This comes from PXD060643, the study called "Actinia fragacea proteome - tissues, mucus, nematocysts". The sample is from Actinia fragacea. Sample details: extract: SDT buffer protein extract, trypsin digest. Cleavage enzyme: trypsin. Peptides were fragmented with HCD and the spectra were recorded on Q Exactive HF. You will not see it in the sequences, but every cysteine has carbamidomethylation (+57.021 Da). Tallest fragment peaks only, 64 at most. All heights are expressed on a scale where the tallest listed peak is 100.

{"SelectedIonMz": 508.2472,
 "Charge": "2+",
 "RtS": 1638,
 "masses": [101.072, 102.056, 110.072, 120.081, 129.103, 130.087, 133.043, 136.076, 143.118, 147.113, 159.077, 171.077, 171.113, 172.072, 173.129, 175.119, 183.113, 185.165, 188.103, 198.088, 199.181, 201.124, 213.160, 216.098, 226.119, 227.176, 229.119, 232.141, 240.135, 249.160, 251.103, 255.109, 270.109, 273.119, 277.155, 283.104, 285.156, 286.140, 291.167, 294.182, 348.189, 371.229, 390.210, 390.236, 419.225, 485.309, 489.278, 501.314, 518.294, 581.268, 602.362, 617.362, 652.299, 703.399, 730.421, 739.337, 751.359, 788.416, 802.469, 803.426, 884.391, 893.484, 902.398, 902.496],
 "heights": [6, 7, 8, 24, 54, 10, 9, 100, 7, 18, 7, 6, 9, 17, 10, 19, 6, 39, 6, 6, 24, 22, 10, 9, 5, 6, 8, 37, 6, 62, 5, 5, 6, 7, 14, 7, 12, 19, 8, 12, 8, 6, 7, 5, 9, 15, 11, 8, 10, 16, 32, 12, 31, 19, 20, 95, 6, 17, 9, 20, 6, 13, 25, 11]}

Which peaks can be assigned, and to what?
{"immonium F": 120.081, "immonium Y": 136.076, "internal SA": 159.077, "y1": 175.119, "y2": 232.141, "a2": 249.160, "internal YS": 251.103, "b2": 277.155, "y5": 581.268, "y6": 652.299, "y7": 739.337, "y8-H2O": 884.391, "y8": 902.398}

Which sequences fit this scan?
IYSASFDGR (very high)

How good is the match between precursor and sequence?
Against the calculated m/z of 508.2458, the error is +2.7 ppm.